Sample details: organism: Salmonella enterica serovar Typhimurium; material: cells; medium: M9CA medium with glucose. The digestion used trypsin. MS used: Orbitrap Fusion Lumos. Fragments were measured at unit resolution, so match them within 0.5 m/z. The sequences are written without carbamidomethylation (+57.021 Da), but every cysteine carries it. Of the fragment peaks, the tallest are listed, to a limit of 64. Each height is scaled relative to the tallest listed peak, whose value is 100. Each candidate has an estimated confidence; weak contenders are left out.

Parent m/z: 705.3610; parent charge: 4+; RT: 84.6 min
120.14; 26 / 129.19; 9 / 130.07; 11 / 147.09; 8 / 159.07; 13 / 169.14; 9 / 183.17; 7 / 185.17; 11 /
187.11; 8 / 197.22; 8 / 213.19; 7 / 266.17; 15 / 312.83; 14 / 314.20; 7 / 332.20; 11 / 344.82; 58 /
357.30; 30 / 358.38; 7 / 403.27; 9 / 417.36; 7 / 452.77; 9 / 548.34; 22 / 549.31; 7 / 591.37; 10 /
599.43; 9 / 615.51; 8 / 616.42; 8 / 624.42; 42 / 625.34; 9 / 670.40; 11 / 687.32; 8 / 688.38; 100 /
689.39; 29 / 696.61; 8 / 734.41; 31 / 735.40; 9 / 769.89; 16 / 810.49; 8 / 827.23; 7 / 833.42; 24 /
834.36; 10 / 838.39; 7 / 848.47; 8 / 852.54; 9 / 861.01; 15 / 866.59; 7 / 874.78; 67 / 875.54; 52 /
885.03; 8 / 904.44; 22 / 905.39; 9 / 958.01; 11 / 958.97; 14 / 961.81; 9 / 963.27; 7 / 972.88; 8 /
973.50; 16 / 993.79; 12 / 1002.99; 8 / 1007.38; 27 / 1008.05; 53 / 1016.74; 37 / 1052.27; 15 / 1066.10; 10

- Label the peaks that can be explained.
  y1 +K 147.09; y3 +PL 357.30; y5 +SM[+15.9949] 591.37; y6 +P 688.38; y6++ 344.82; y15++ 827.23; y17++ +FD 958.01; y18++ +A 993.79; b4 548.34; b5 +W 734.41; b6 +V 833.42; b6++ 417.36; b7 +A 904.44; b7++ 452.77; b12++ 769.89; b14++ +PL 874.78; b16++ +PV 972.88; b17++ +S 1016.74; b18++ +V 1066.10; y1-H2O 129.19; y1-NH3 130.07; y6-H2O 670.40; immonium F 120.14; immonium W 159.07; y3 13C 358.38; b4 13C 549.31; y6 13C 689.39; b5 13C 735.40; b6 13C 834.36; b7 13C 905.39

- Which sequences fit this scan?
  ERFDWVAFDESRPLPVSVPSM[+15.9949]PLK
Estimated confidence: 99%

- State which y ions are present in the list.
  y1, y3, y5, y6, y15, y17 and y18.

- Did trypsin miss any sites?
  1 found, after R2.